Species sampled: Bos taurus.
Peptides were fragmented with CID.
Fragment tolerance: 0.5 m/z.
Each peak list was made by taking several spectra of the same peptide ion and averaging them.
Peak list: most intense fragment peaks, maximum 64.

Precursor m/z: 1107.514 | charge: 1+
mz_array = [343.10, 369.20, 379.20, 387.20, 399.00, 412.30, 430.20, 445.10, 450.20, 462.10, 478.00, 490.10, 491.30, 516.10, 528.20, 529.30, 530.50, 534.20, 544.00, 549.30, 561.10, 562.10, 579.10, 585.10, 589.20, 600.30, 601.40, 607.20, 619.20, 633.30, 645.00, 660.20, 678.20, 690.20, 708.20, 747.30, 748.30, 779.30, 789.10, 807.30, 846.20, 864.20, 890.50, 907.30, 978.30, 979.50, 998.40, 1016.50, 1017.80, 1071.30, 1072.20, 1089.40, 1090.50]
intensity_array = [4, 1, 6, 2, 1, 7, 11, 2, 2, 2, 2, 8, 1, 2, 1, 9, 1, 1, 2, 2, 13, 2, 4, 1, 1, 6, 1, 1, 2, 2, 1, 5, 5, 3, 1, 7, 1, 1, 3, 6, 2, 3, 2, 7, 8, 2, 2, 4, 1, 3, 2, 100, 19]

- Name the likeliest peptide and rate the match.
  1) EAC[+57.0215]FAVEGPK, 99%

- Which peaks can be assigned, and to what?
  430.20 y4; 529.30 y5; 600.30 y6; 747.30 y7; 907.30 y8; 490.10 b4-18; 561.10 b5-18; 660.20 b6-18; 846.20 b8-18; 1089.40 precursor-18; 491.30 b4-18 M+1; 562.10 b5-18 M+1; 601.40 y6 M+1; 748.30 y7 M+1

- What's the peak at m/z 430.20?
  That peak, m/z 430.20, is y4: the last 4 residues (EGPK), charge 1+.

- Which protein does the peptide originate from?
  Albumin (ALB, P02769), residues 588 to 597.

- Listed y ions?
  y4, y5, y6, y7 and y8.